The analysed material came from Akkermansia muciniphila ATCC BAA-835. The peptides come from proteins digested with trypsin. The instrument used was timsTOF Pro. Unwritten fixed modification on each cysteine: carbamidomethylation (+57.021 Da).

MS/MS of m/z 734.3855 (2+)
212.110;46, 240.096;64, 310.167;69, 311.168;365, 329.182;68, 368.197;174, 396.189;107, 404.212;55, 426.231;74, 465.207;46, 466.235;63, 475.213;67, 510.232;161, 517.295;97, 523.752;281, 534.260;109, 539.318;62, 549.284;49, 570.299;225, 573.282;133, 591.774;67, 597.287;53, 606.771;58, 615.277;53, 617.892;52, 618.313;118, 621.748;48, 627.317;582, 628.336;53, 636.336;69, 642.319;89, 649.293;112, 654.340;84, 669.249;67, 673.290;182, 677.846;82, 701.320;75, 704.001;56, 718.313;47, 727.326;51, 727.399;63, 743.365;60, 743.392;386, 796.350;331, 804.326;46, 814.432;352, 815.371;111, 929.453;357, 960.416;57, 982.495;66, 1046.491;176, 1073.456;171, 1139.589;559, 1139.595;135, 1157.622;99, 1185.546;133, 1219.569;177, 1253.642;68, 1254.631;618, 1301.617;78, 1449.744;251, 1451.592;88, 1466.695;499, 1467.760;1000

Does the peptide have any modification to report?
No, none to report.

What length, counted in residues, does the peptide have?
13 amino acid residues.

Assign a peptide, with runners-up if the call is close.
ITNPIDAPEIQEK
Confidence in the match: 0.99

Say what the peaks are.
b3-H2O = 311.168; b3 = 329.182; y3 = 404.212; b4 = 426.231; y4 = 517.295; b5 = 539.318; y10 2+ = 570.299; internal PEIQE = 597.287; y11-H2O 2+ = 618.313; y11 2+ = 627.317; y5-H2O = 628.336; b6-H2O = 636.336; b6 = 654.340; y12 2+ = 677.846; y6 = 743.392; y7 = 814.432; y8 = 929.453; y10 = 1139.595; y11 = 1253.642; precursor = 1467.760

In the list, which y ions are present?
y3, y4, y6, y7, y8, y10, y11 and y12.

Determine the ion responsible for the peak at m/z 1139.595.
Assignment for m/z 1139.595: y10, i.e. the last 10 residues (PIDAPEIQEK), charge 1+.